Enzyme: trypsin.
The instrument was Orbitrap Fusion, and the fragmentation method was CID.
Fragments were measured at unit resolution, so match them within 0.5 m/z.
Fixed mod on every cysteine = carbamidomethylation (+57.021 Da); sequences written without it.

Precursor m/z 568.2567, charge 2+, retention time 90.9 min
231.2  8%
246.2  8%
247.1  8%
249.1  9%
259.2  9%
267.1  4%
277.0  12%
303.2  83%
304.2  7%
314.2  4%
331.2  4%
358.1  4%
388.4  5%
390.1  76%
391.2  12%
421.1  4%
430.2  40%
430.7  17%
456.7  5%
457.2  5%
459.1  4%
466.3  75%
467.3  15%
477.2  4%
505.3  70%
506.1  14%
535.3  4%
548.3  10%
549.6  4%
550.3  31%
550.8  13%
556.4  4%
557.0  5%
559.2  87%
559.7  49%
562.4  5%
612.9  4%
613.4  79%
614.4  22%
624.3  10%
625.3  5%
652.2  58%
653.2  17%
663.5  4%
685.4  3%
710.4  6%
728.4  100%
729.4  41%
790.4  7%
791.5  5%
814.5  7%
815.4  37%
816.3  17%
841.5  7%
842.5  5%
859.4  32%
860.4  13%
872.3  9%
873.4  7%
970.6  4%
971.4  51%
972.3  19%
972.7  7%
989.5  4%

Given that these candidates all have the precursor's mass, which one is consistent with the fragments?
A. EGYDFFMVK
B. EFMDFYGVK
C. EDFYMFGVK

B; EFMDFYGVK.

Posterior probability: 99%
Identified fragments: y2 246.2; a2 249.1; b2-H2O 259.2; b2 277.0; y3 303.2; b3-H2O 390.1; b3-H2O isotope 391.2; y7²⁺ 430.2; y4 466.3; y4 isotope 467.3; b4-H2O 505.3; b4-H2O isotope 506.1; precursor-H2O²⁺ 559.2; y5 613.4; y5 isotope 614.4; b5-H2O 652.2; b5-H2O isotope 653.2; y6-H2O 710.4; y6 728.4; y6 isotope 729.4; b6-H2O 815.4; b6-H2O isotope 816.3; y7-H2O 841.5; y7 859.4; y7 isotope 860.4; b7-H2O 872.3; b7-H2O isotope 873.4; b8-H2O 971.4; b8-H2O isotope 972.3